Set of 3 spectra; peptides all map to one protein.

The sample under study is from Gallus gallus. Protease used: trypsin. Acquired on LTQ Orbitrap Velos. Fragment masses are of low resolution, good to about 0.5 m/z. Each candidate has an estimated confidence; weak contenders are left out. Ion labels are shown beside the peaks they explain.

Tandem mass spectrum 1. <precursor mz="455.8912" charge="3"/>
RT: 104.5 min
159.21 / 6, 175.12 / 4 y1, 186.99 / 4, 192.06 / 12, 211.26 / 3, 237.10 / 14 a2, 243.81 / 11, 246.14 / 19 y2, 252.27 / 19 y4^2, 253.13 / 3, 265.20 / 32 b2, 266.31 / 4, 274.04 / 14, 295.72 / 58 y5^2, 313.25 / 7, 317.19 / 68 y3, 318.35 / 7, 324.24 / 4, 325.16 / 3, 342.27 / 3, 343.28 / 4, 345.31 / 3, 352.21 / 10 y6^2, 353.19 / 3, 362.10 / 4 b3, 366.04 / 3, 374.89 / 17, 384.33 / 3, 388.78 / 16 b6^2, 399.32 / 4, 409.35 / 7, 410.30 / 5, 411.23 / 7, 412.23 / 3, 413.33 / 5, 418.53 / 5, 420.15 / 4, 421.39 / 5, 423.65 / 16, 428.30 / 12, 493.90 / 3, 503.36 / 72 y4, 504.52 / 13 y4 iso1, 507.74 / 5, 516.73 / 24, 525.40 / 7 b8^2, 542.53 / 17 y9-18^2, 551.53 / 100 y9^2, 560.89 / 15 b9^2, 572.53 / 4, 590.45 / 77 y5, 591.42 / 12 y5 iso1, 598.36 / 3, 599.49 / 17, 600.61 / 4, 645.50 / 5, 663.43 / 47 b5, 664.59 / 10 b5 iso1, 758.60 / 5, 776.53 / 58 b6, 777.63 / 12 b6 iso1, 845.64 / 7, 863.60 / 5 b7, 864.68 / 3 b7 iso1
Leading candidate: YTPWDISWAAR (prob. 99%)

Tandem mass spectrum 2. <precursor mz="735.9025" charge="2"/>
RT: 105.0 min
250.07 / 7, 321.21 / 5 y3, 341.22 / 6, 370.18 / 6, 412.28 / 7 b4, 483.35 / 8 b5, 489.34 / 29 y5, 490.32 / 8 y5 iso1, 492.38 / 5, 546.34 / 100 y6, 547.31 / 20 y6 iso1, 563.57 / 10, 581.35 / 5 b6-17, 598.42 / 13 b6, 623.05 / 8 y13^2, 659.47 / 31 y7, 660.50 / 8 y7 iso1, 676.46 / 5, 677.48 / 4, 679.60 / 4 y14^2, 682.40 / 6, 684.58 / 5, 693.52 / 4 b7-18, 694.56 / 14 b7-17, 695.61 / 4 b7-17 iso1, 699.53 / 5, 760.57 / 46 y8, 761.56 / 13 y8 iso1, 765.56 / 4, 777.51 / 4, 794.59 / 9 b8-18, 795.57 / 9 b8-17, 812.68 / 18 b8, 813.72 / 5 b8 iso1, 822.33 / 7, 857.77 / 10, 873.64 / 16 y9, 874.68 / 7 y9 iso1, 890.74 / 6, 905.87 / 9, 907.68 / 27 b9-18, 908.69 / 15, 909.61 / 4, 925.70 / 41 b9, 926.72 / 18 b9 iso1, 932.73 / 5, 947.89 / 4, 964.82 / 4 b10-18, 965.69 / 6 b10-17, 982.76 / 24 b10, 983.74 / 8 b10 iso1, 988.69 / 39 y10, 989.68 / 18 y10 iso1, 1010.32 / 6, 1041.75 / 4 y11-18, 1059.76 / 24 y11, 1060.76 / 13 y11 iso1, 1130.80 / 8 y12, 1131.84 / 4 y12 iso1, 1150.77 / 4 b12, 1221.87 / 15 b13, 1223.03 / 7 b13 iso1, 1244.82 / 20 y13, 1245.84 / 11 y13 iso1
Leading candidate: LINAADLTLGPAACK (prob. 99%)

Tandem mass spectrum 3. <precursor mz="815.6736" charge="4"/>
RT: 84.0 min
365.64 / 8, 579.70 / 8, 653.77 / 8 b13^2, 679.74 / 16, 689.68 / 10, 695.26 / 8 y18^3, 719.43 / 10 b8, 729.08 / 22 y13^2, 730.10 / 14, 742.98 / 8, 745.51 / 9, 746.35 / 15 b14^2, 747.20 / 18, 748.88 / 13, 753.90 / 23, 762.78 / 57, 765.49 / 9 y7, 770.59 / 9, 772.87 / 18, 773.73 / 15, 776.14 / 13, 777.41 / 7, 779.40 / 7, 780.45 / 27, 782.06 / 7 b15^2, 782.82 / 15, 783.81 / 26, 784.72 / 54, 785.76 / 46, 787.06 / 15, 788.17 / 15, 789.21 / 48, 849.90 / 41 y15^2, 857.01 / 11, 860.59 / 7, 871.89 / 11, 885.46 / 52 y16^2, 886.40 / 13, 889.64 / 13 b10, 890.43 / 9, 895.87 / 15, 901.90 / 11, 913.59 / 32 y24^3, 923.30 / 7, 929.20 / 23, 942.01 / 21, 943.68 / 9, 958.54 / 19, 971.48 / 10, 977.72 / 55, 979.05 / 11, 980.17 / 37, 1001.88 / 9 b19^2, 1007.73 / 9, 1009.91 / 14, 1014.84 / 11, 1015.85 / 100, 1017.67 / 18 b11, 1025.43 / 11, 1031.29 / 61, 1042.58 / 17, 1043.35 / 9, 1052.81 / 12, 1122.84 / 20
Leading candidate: AVAGSHPVAVQC[+57.0215]QE[+57.0215]AQLVVTVHRDLFGTGR (prob. 85%)

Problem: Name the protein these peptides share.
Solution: Zona pellucida sperm-binding protein 3 (ZP3, P79762).

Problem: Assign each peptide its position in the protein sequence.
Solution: YTPWDISWAAR (21-31), AVAGSHPVAVQCQEAQLVVTVHRDLFGTGR (47-76), LINAADLTLGPAACK (77-91).

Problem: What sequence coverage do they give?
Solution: Residue count: 56 covered of 437 total (13%).